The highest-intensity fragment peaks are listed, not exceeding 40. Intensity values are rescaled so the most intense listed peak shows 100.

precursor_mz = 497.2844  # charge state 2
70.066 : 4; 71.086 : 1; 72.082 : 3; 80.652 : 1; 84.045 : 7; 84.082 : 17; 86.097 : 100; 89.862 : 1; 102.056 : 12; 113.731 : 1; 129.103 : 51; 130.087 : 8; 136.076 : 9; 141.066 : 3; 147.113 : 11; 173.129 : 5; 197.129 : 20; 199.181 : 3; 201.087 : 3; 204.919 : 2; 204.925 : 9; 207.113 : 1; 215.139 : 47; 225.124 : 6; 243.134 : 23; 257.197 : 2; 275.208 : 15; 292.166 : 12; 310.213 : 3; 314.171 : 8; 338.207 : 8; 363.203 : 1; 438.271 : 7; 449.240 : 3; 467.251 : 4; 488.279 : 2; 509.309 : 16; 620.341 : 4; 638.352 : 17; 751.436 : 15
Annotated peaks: 147.11 (y1), 275.21 (y2), 438.27 (y3), 509.31 (y4), 638.35 (y5), 751.44 (y6), 243.13 (b2), 129.10 (y1-H2O), 130.09 (y1-NH3), 257.20 (y2-H2O), 620.34 (y5-H2O), 225.12 (b2-H2O), 338.21 (b3-H2O), 467.25 (b4-H2O), 102.06 (a1), 215.14 (a2), 488.28 (prec-H2O 2+), 201.09 (internal EA), 292.17 (internal YK), 314.17 (internal LEA), 363.20 (internal AYK), 84.05 (imm. E-H2O), 84.08 (imm. K-NH3), 86.10 (imm. L/I), 136.08 (imm. Y)
Top candidate: ELLEAYKK
Estimated confidence: near certain, 99%
Chemical formula: C46H76N10O14; Calculated mass: 992.5542 Da; Precursor error: -0.0 ppm; Share of listed intensity explained: 87%; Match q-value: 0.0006; Observed mass: 992.554 Da; Residues the ladder does not order: E1-L2

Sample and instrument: Digestion of the proteins employed trypsin. Acquired on Q Exactive.